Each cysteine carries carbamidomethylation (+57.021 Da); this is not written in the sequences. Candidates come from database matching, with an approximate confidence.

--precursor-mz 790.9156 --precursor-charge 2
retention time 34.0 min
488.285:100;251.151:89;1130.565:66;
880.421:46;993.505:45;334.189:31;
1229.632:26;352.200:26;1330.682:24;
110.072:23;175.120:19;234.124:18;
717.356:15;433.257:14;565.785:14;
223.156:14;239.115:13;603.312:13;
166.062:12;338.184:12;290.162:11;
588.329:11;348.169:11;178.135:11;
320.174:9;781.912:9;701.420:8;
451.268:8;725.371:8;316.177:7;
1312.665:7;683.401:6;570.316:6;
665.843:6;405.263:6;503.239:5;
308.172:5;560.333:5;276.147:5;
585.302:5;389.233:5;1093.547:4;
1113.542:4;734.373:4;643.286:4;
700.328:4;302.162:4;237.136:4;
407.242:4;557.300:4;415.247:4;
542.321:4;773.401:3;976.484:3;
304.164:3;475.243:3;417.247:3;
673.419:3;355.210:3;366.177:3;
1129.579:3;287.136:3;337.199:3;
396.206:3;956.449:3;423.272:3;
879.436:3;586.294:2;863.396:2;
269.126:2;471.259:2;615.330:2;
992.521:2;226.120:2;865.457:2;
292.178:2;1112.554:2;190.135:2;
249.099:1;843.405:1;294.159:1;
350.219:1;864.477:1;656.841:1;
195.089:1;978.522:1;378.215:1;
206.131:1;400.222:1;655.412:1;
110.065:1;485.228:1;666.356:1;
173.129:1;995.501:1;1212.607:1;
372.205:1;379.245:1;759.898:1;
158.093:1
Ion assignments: y4 = 488.285, b2 = 251.151, y9 = 1130.565, y7 = 880.421, y8 = 993.505, b3-H2O = 334.189, y10 = 1229.632, b3 = 352.200, y11 = 1330.682, H immonium = 110.072, y1 = 175.120, y6 = 717.356, b4-H2O = 433.257, y9++ = 565.785, a2 = 223.156, internal HT = 239.115, y5 = 603.312, internal HTV = 338.184, b5 = 588.329, internal HTV-H2O = 320.174, parent-H2O++ = 781.912, b4 = 451.268, y12-H2O++ = 725.371, y11-H2O = 1312.665, b6-H2O = 683.401, b5-H2O = 570.316, y11++ = 665.843, a5 = 560.333, y5-H2O = 585.302, b9 = 1093.547, y9-NH3 = 1113.542, y12++ = 734.373, y6-NH3 = 700.328, internal VH = 237.136, y8-NH3 = 976.484, y2 = 304.164, internal HTVH = 475.243, y3 = 417.247, y2-NH3 = 287.136, a4 = 423.272, y7-NH3 = 863.396, y4-NH3 = 471.259, y9-H2O = 1112.554, internal VHL = 350.219, b7 = 864.477, y11-H2O++ = 656.841, b8 = 978.522, y3-NH3 = 400.222, y10-NH3 = 1212.607, y1-NH3 = 158.093
Peptide call: LHTVHLYNN[Deamidated]ALER
Confidence: confident
Monoisotopic mass: 1579.8107 Da; Mass error: +3.8 ppm; Matched intensity: 80%; Backbone bonds with an ion: 12 of 12; Taxon: Homo sapiens; Precursor neutral mass: 1579.817 Da; Stretches of unproven order: none

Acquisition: Sample species: Homo sapiens. The protein sample was treated with trypsin for digestion. The peptide ions were fragmented by HCD.